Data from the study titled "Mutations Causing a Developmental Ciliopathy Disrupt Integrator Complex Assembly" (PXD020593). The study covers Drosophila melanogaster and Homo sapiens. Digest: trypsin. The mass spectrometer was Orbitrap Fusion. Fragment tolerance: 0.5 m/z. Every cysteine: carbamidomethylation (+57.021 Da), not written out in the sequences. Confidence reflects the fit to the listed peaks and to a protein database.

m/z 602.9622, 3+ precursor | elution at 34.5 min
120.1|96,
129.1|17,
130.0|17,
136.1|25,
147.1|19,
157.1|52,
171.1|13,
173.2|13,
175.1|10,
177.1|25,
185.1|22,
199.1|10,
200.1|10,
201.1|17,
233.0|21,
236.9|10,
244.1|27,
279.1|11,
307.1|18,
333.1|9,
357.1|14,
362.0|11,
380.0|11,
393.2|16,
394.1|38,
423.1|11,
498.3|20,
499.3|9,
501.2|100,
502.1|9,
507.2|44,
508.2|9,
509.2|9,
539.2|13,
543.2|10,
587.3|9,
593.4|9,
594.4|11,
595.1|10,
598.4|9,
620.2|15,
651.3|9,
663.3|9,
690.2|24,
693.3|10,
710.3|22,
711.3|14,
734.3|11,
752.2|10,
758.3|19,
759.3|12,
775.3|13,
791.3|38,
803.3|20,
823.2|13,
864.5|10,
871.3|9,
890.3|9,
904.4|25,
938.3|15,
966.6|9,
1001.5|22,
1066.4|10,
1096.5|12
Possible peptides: {"AIYDTFSAFGNILSCK": 0.95, "ALYDTFSAFGNILSCK": 0.05}
The sequence fits with Ile and with Leu.
PTMs: only the fixed ones | Calculated mass: 1805.8658 Da | Precursor mass error: -0.6 ppm | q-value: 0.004 | Observed mass: 1805.865 Da | Order not fixed by the main ion series: A1-I2, Y3-F6, S7-F9
Annotated peaks (top candidate): 120.1 -> imm. F, 129.1 -> y1-H2O, 136.1 -> imm. Y, 147.1 -> y1, 157.1 -> a2, 185.1 -> b2, 307.1 -> y2, 394.1 -> y3, 507.2 -> y4, 508.2 -> y4 isotope, 594.4 -> b11²⁺, 620.2 -> y5, 651.3 -> b12²⁺, 693.3 -> b6-H2O, 734.3 -> y6, 791.3 -> y7, 1096.5 -> y10